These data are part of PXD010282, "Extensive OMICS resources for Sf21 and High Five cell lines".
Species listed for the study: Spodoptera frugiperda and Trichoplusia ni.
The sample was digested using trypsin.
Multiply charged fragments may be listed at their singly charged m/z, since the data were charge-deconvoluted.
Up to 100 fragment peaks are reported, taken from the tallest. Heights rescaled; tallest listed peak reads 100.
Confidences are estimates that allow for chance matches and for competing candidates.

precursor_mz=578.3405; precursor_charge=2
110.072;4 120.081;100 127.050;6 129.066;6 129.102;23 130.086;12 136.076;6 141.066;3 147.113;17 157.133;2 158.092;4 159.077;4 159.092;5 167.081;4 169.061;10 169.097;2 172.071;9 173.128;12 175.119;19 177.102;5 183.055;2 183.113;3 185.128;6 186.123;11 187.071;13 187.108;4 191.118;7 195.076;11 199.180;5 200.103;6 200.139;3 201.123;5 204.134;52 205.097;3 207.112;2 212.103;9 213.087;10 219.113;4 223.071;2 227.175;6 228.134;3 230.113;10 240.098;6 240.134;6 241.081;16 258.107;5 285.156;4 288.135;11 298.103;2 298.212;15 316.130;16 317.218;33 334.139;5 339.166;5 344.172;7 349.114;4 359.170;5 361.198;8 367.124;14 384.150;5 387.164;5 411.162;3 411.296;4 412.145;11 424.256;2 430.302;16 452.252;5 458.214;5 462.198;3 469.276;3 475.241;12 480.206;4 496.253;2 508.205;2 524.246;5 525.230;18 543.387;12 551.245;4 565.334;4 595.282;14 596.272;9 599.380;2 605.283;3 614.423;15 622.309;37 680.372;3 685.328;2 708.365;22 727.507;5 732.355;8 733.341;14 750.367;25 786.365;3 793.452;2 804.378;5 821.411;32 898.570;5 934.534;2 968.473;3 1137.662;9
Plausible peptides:
1) QEGNLALLLGK | 99%
PTMs: none
Formula: C51H90N14O16
Calculated mass: 1154.6659 Da
Mass error: +0.5 ppm
Backbone bonds with an ion: 8 of 10
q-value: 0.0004
Protein: Cohesin subunit SA-1 isoform X1 (LOC118272434, A0A2H1W7V1)
Position in protein: 674-684
Species: Spodoptera frugiperda
Fragment annotation: 147.113: y1+, 204.134: y2+, 317.218: y3+, 430.302: y4+, 543.387: y5+, 614.423: y6+, 727.507: y7+, 898.570: y9+, 258.107: b2+, 129.102: y1-H2O+, 130.086: y1-NH3+, 186.123: y2-H2O+, 187.108: y2-NH3+, 240.098: b2-H2O+, 241.081: b2-NH3+, 298.103: b3-NH3+, 411.162: b4-H2O+, 412.145: b4-NH3+, 524.246: b5-H2O+, 525.230: b5-NH3+, 595.282: b6-H2O+, 596.272: b6-NH3+, 708.365: b7-H2O+, 934.534: b9-H2O+, 230.113: a2+, 285.156: int. GNL, 298.212: int. LAL, 411.296: int. LALL